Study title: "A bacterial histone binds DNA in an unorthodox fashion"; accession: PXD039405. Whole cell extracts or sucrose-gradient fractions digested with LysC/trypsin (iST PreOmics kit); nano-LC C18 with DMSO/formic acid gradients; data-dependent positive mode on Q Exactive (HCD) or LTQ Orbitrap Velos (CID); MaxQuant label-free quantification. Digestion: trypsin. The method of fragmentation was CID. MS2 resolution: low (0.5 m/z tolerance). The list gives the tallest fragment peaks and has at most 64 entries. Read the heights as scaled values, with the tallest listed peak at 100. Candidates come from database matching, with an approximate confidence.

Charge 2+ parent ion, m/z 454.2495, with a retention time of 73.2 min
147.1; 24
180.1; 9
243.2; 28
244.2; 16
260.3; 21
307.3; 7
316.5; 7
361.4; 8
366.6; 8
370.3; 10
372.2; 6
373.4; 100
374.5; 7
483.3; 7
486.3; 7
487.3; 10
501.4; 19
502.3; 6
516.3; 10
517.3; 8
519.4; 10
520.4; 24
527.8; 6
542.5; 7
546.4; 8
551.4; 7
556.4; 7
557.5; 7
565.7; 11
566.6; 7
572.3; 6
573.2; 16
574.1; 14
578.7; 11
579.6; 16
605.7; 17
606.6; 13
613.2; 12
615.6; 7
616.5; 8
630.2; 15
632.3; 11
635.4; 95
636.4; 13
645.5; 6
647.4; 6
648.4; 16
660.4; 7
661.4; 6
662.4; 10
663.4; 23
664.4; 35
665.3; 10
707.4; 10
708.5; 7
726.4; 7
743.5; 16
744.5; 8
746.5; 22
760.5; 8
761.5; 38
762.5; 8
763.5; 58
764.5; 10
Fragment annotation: 147.1 is y1 | 260.3 is y2 | 520.4 is y4 | 635.4 is y5 | 763.5 is y6 | 501.4 is b5 | 648.4 is b6 | 761.5 is b7 | 746.5 is y6-NH3 | 373.4 is y6-H2O++ | 370.3 is b4-H2O | 483.3 is b5-H2O | 743.5 is b7-H2O | 502.3 is b5 13C | 636.4 is y5 13C | 762.5 is b7 13C | 764.5 is y6 13C
Putative IDs:
1. GSQDLFIK 0.99
Elemental formula: C41H66N10O13
Monoisotopic mass: 906.4811 Da
Error: +3.7 ppm
Cleavages seen: 6 of 7
Protein match: Nitroreductase family protein (B9G79_08380, A0A1Z3N820)
Protein positions: 246-253
Organism: Bdellovibrio bacteriovorus
Precursor neutral mass: 906.484 Da
Residues whose order the peaks leave open: G1-S2